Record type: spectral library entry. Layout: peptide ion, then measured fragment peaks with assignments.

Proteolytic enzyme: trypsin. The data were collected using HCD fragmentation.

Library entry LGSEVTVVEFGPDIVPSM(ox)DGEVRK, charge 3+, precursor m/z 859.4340
{110.072, 6} {120.081, 6}[Imm-F] {129.103, 4}[y1-H2O+] {171.114, 7}[b2+]
{199.072, 4}[SE-H2O internal] {201.124, 13}[VT internal] {213.088, 11}[PD internal] {217.083, 8}[SE internal]
{225.775, 5} {229.119, 11}[EV internal] {256.094, 7}[GSE-H2O internal] {258.146, 7}[b3+]
{270.109, 12}[GPD internal] {274.104, 5}[GSE internal] {298.177, 5} {300.194, 6}[VTV internal]
{326.173, 8}[PDI internal] {355.201, 6} {369.178, 15}[b4-H2O+] {373.174, 7}[GSEV internal]
{383.193, 5}[GPDI internal] {387.189, 10}[b4+] {402.285, 6}[y3+] {417.175, 12}[FGPD internal]
{429.235, 6}[EVTV internal] {441.238, 7} {458.263, 8} {468.246, 5}[b5-H2O+]
{485.753, 7}[y9-CH4SO++] {502.267, 5} {517.751, 24}[y9++] {528.210, 7}
{551.285, 4} {555.279, 5} {569.296, 7}[b6-H2O+] {588.350, 16}[y5+]
{629.336, 4} {645.291, 5} {668.369, 9}[b7-H2O+] {686.370, 7}[b7+]
{703.375, 5}[y6+] {729.873, 6}[y13++] {730.376, 8}[y13++ iso1] {758.373, 12}[y14++]
{831.900, 5}[y15++] {842.409, 6} {896.446, 8}[y16++] {906.404, 7}
{914.476, 6}[b9+] {937.445, 8}[y8+] {945.966, 6}[y17++] {970.499, 53}[y9-CH4SO+]
{1016.488, 4}[y9-H2O+] {1017.475, 5}[y9-NH3+] {1034.495, 100}[y9+] {1046.029, 4}[y19++]
{1069.584, 9} {1133.557, 18}[y10+] {1246.640, 6}[y11+] {1394.752, 5}
{1451.757, 8}[y14-CH4SO+] {1458.721, 8}[y13+] {1515.749, 6}[y14+] {1662.819, 5}[y15+]
P(correct): 0.99

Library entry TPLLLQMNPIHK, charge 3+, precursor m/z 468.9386
{110.072, 67}[Imm-H] {120.081, 28} {129.066, 6} {129.103, 24}[y1-H2O+]
{130.086, 14}[y1-NH3+] {131.118, 6} {136.076, 23} {147.113, 22}[y1+]
{156.077, 19} {171.113, 32}[a2+] {175.120, 8} {183.150, 40}[PL-CO internal]
{199.108, 24}[b2+] {199.181, 32}[LL-CO internal] {207.113, 13} {211.145, 44}[PL internal]
{227.176, 28}[LL internal] {235.107, 9} {238.653, 7} {242.150, 14}[LQ internal]
{246.092, 12}[MN internal] {247.659, 17}[y4++] {248.156, 7} {251.152, 10}[IH internal]
{266.162, 41}[y2-H2O+] {279.146, 11} {284.172, 88}[y2+] {294.184, 12}[b3-H2O+]
{312.193, 44}[b3+] {324.229, 42}[PLL internal] {325.188, 7}[NPI internal] {325.227, 7}
{348.205, 23}[PIH internal] {355.236, 6}[LLQ internal] {366.214, 10} {397.282, 14}[a4+]
{407.266, 14}[b4-H2O+] {409.318, 8} {425.279, 51}[b4+] {434.239, 5}
{437.314, 19}[PLLL internal] {454.340, 7} {462.247, 5}[NPIH internal] {476.301, 8}[y4-H2O+]
{494.310, 100}[y4+] {510.365, 10}[a5+] {520.351, 19}[b5-H2O+] {538.363, 33}[b5+]
{546.303, 5} {555.391, 12} {565.377, 14} {573.317, 8}
{591.320, 18}[y5-NH3+] {592.331, 5} {608.351, 23}[y5+] {648.413, 10}[b6-H2O+]
{666.423, 19}[b6+] {692.436, 5} {722.360, 9}[y6-NH3+] {739.395, 27}[y6+]
{833.401, 5} {850.427, 16}[y7-NH3+] {867.451, 10}[y7+] {980.529, 12}[y8+]
P(correct): 0.99

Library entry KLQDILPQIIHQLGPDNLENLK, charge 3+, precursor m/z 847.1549
{110.071, 52}[Imm-H] {120.081, 24} {129.103, 100}[y1-H2O+] {130.087, 16}[y1-NH3+]
{136.076, 20} {147.113, 27}[y1+] {159.093, 10} {175.120, 15}
{183.151, 9}[LP-CO internal] {197.166, 11} {201.125, 8} {211.145, 9}[LP internal]
{215.141, 7} {225.767, 14} {226.119, 20}[PQ internal] {242.153, 7}[LQ internal]
{242.187, 8}[b2+] {244.093, 13}[QD internal] {251.151, 8}[IH internal] {260.198, 11}[y2+]
{266.126, 14}[HQ internal] {339.206, 18}[LPQ internal] {352.238, 8}[b3-H2O+] {357.175, 24}[LQD internal]
{370.248, 8}[b3+] {374.243, 13}[y3+] {379.210, 7}[IHQ internal] {452.287, 7}[ILPQ internal]
{468.251, 7}[b4-NH3+] {470.262, 8}[LQDI internal] {485.273, 15}[b4+] {503.282, 10}[y4+]
{598.363, 11}[b5+] {650.400, 7}[b11++] {658.907, 15} {689.366, 14}[y12++]
{711.444, 36}[b6+] {714.425, 14}[b12++] {717.407, 8}[PQIIHQ internal] {718.422, 7}
{730.411, 14}[y6+] {770.952, 8}[b13++] {906.505, 9} {914.999, 35}[y16++]
{936.565, 20}[b8+] {937.543, 7} {942.493, 21}[y8+] {943.524, 12}
{963.033, 9}[y17-NH3++] {971.546, 10}[y17++] {999.517, 39}[y9+] {1019.560, 7}[y18-NH3++]
{1028.572, 7} {1049.650, 19}[b9+] {1085.595, 7}[y19++] {1112.599, 29}[y10+]
{1141.120, 9}[y20-NH3++] {1162.709, 22}[b10+] {1206.647, 7} {1223.631, 19}[y11-NH3+]
{1240.656, 8}[y11+] {1377.723, 21}[y12+] {1456.756, 7} {1829.006, 8}[y16+]
P(correct): 0.90

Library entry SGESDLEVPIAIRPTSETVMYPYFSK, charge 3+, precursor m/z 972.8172
{117.067, 7}[a2+] {120.081, 11}[Imm-F] {129.103, 16}[y1-H2O+] {130.087, 7}[y1-NH3+]
{136.076, 31}[Imm-Y] {145.061, 33}[b2+] {147.113, 14}[y1+] {183.149, 7}
{187.072, 17}[GE internal] {201.124, 9}[TV internal] {217.083, 8}[ES internal] {229.119, 10}[DL internal]
{233.129, 18}[YP-CO internal] {234.146, 30}[y2+] {243.134, 13}[LE internal] {256.095, 7}[b3-H2O+]
{261.124, 28}[YP internal] {274.104, 37}[b3+] {316.152, 11}[SDL internal] {332.111, 6}[ESD internal]
{343.126, 6}[b4-H2O+] {358.164, 11}[DLE internal] {361.138, 9}[b4+] {381.215, 37}[y3+]
{408.193, 16}[PYF internal] {440.141, 16} {445.194, 14}[ESDL internal] {458.153, 28}[b5-H2O+]
{476.163, 24}[b5+] {495.223, 11}[PYFS internal] {533.798, 8} {543.246, 7}
{544.270, 9} {561.253, 8}[a6+] {571.238, 15}[b6-H2O+] {574.329, 12}
{583.336, 14} {589.248, 12}[b6+] {623.321, 6}[y5-H2O+] {641.331, 95}[y5+]
{643.329, 7} {648.858, 9} {700.281, 17}[b7-H2O+] {718.292, 17}[b7+]
{804.395, 21}[y6+] {817.361, 9}[b8+] {935.438, 10}[y7+] {945.480, 10}[y16++]
{1050.553, 100}[y18++] {1066.583, 6} {1100.090, 26}[y19++] {1164.615, 20}[y20++]
{1165.106, 32} {1166.642, 9} {1221.148, 10}[y21++] {1296.700, 22}
{1322.691, 8} {1323.174, 7} {1431.769, 18} {1433.764, 7}
{1459.765, 41} {1558.843, 10} {1687.890, 10} {1688.866, 10}
P(correct): 0.99